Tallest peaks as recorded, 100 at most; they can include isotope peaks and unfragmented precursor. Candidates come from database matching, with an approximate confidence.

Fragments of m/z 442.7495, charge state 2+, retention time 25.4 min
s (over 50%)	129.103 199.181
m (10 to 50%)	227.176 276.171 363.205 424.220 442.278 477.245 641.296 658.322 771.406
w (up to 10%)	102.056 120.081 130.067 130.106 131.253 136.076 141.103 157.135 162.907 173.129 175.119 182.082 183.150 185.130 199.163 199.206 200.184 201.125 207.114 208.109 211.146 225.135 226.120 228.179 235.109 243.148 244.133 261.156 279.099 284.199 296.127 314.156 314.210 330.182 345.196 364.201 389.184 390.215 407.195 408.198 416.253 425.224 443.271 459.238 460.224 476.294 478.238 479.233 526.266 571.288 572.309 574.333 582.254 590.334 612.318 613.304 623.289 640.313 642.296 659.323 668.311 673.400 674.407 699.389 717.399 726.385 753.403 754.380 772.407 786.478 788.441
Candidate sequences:
- IISFKNY, 99%
Molecular formula: C43H65N9O11 | Calculated mass: 883.4804 Da | Matched intensity: 60% | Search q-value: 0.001 | Precursor neutral mass: 883.484 Da
Marked peaks:
mz,ion
182.082,y1
296.127,y2
424.220,y3
571.288,y4
658.322,y5
771.406,y6
227.176,b2
314.210,b3
279.099,y2-NH3
407.195,y3-NH3
640.313,y5-H2O
641.296,y5-NH3
753.403,y6-H2O
754.380,y6-NH3
199.181,a2
173.129,IS-CO internal
201.125,IS internal
207.114,SF-CO internal
235.109,SF internal
243.148,KN internal
276.171,FK internal
345.196,SFK-H2O internal
363.205,SFK internal
390.215,FKN internal
477.245,SFKN internal
120.081,immonium F
136.076,immonium Y
200.184,a2 13C
228.179,b2 13C
408.198,y3-NH3 13C
425.224,y3 13C
642.296,y5-NH3 13C
659.323,y5 13C
772.407,y6 13C

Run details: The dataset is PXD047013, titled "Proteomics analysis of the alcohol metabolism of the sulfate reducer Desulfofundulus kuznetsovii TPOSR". In terms of species, the sample is from Desulfofundulus sp. TPOSR. Recorded for this sample: strain: TPOSR (DSM 110707); genome: GCF_011393055.1; material: cells; treatment: lactate (20 mM) as electron donor; time: mid-exponential phase. The proteins were cleaved with trypsin. Run on Orbitrap Exploris 480, fragmented with HCD.